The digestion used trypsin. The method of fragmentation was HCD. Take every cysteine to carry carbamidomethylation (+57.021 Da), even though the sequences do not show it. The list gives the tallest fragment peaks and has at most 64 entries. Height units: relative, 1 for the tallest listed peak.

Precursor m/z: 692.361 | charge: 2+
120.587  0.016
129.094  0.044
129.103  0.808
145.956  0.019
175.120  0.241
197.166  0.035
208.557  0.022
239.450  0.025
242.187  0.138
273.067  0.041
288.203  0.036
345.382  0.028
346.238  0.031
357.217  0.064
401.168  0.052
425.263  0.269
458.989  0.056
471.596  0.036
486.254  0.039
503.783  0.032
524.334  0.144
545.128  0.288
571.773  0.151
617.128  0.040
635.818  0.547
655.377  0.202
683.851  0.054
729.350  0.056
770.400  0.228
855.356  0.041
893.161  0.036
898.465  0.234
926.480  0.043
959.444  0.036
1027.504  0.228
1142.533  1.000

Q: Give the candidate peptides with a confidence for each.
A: {"IKDEQDMVHIR": "firm"}

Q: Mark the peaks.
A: 175.120 y1 | 242.187 b2 | 288.203 y2 | 357.217 b3 | 425.263 y3 | 486.254 b4 | 524.334 y4 | 571.773 y9 2+ | 635.818 y10 2+ | 655.377 y5 | 683.851 p-NH3 2+ | 729.350 b6 | 770.400 y6 | 898.465 y7 | 959.444 b8 | 1027.504 y8 | 1142.533 y9

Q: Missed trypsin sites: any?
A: Yes, 1; the enzyme did not cut after K2.

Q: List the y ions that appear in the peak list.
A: y1, y2, y3, y4, y5, y6, y7, y8, y9 and y10.

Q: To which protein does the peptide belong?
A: NUAK family SNF1-like kinase 1 (NUAK1, O60285), residues 91 to 101.

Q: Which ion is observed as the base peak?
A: The identity of the m/z 1142.533 peak is y9: the last 9 residues (DEQDMVHIR), charge 1+.